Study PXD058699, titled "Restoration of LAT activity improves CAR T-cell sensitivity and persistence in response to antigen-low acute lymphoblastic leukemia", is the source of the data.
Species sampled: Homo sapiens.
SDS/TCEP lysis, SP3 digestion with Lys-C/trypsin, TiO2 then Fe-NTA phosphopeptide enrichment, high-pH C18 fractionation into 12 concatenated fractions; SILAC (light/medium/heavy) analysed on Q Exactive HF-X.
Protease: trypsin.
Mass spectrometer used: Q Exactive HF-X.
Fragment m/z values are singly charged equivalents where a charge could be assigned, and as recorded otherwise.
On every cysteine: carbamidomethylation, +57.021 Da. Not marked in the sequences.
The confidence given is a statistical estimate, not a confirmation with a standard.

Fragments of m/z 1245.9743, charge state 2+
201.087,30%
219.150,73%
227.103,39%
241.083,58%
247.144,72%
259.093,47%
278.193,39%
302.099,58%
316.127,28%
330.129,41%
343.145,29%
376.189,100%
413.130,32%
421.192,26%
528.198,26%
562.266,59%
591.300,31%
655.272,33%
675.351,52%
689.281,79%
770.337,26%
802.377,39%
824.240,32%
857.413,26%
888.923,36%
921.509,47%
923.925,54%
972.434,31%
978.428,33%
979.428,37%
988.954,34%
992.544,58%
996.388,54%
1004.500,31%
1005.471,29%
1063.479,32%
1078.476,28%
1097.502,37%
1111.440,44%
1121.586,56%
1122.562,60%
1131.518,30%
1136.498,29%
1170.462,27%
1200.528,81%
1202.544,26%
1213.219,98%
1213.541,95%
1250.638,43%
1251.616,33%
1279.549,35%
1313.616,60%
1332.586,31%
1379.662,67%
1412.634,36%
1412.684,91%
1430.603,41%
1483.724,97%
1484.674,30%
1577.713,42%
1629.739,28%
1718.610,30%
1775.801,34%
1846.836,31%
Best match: FVEWLK[+4.0251]NAEEES[+79.9663]ES[+79.9663]EAEEGD (prob. 99%)
PTMs: a SILAC label on K6, phosphorylation on S12 and phosphorylation on S14; Calculated mass: 2489.9339 Da; Error: +0.1 ppm; Backbone bonds with an ion: 9 of 19; Protein's organism: Homo sapiens; Stretches of unproven order: F1-V2, K6-N7, S12-D20
Assigned peaks: 247.144 -> b2+ +FV | 376.189 -> b3+ +E | 562.266 -> b4+ +W | 675.351 -> b5+ +L | 921.509 -> b7+ +K[+4.0251]N | 992.544 -> b8+ +A | 1121.586 -> b9+ +E | 1250.638 -> b10+ +E | 1379.662 -> b11+ +E | 302.099 -> y3-H2O+ | 1718.610 -> y15-H3PO4+ | 1577.713 -> b13-H3PO4+ | 1170.462 -> b19-H2O++ | 219.150 -> a2+ | 330.129 -> internal-AEE